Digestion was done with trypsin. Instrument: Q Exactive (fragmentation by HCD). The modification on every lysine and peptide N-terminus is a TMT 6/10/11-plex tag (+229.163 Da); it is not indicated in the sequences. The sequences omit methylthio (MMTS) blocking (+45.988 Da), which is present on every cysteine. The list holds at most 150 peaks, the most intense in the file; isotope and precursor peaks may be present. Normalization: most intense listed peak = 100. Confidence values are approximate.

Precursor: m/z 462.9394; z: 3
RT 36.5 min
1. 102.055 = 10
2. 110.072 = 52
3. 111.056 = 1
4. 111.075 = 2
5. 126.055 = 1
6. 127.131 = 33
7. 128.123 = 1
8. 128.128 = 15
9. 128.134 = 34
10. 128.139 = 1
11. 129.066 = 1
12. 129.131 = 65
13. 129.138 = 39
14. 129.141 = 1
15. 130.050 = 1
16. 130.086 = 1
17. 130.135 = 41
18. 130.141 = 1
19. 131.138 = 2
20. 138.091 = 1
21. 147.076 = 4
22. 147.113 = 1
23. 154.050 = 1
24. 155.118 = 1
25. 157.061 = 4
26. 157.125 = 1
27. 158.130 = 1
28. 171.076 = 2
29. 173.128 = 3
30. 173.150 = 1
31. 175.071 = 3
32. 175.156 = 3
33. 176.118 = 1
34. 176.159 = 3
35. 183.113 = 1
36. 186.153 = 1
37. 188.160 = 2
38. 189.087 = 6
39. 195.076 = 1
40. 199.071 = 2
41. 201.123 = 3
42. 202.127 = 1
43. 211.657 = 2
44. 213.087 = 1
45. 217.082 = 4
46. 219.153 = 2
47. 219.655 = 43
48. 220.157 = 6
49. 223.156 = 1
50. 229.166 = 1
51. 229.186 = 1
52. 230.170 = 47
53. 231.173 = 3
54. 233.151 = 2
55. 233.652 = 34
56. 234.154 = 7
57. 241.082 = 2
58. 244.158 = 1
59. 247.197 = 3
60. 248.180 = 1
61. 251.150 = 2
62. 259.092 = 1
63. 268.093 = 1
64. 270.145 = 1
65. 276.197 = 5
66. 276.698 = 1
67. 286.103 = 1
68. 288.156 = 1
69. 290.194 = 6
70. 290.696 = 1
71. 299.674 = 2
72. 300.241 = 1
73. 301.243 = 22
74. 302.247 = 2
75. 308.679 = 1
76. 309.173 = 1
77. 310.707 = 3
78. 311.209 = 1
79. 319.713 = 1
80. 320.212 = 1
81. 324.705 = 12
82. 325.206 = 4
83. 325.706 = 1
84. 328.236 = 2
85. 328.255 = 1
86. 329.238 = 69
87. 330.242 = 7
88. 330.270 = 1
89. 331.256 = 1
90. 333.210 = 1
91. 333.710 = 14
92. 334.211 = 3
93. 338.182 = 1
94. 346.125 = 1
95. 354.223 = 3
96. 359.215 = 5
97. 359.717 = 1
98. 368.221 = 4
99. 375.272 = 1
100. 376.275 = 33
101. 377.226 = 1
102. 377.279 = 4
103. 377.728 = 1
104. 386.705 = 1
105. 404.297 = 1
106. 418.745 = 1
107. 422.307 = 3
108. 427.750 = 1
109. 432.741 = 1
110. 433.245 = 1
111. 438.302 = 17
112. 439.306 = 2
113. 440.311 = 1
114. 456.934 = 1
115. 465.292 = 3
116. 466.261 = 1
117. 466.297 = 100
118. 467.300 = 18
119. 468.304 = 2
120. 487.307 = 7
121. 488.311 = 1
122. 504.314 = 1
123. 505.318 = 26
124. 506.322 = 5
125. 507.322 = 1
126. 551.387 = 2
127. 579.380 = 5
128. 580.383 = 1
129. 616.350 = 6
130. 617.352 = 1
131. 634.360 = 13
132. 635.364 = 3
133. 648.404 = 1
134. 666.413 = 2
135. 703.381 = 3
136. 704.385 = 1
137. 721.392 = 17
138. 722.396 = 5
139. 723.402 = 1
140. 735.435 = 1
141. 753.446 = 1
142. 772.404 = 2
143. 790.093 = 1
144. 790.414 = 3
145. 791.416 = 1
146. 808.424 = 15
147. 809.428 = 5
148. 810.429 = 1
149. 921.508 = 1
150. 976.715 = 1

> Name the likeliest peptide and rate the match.
VHLSSEEK
Assignment confidence: 99%

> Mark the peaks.
102.055 is E immonium | 110.072 is H immonium | 111.075 is H immonium iso1 | 127.131 is reporter | 128.123 is reporter | 128.128 is reporter | 128.134 is reporter | 128.139 is reporter | 129.131 is reporter | 129.138 is reporter | 129.141 is reporter | 130.135 is reporter | 130.141 is reporter | 131.138 is reporter | 147.076 is int SS-CO | 157.061 is int SS-H2O | 173.128 is int LS-CO | 175.071 is int SS | 183.113 is int LS-H2O | 189.087 is int SE-CO | 199.071 is int SE-H2O | 201.123 is int LS | 202.127 is int LS iso1 | 217.082 is int SE | 223.156 is int HL-CO | 230.170 is whole tag | 231.173 is whole tag iso1 | 233.652 is b2^2+ | 234.154 is b2^2+ iso1 | 241.082 is int EE-H2O | 244.158 is y2-H2O^2+ | 251.150 is int HL | 259.092 is int EE | 270.145 is y5^3+ | 288.156 is int LSS | 290.194 is b3^2+ | 290.696 is b3^2+ iso1 | 301.243 is a1 | 302.247 is a1 iso1 | 308.679 is y3-H2O^2+ | 309.173 is y3-NH3^2+ | 324.705 is b4-H2O^2+ | 325.206 is b4-H2O^2+ iso1 | 325.706 is b4-H2O^2+ iso2 | 329.238 is b1 | 330.242 is b1 iso1 | 333.710 is b4^2+ | 334.211 is b4^2+ iso1 | 338.182 is int HLS | 346.125 is int SEE | 368.221 is b5-H2O^2+ | 376.275 is y1 | 377.226 is b5^2+ | 377.279 is y1 iso1 | 377.728 is b5^2+ iso1 | 432.741 is b6-H2O^2+ | 433.245 is b6-H2O^2+ iso1 | 438.302 is a2 | 439.306 is a2 iso1 | 440.311 is a2 iso2 | 456.934 is prec-H2O^3+ | 466.297 is b2 | 467.300 is b2 iso1 | 468.304 is b2 iso2 | 487.307 is y2-H2O | 488.311 is y2-H2O iso1 | 505.318 is y2 | 506.322 is y2 iso1 | 507.322 is y2 iso2 | 551.387 is a3 | 579.380 is b3 | 580.383 is b3 iso1 | 616.350 is y3-H2O | 617.352 is y3-H2O iso1 | 634.360 is y3 | 635.364 is y3 iso1 | 648.404 is b4-H2O | 666.413 is b4 | 703.381 is y4-H2O | 704.385 is y4-H2O iso1 | 721.392 is y4 | 722.396 is y4 iso1 | 723.402 is y4 iso2 | 735.435 is b5-H2O | 753.446 is b5 | 790.414 is y5-H2O | 791.416 is y5-H2O iso1 | 808.424 is y5 | 809.428 is y5 iso1 | 810.429 is y5 iso2 | 921.508 is y6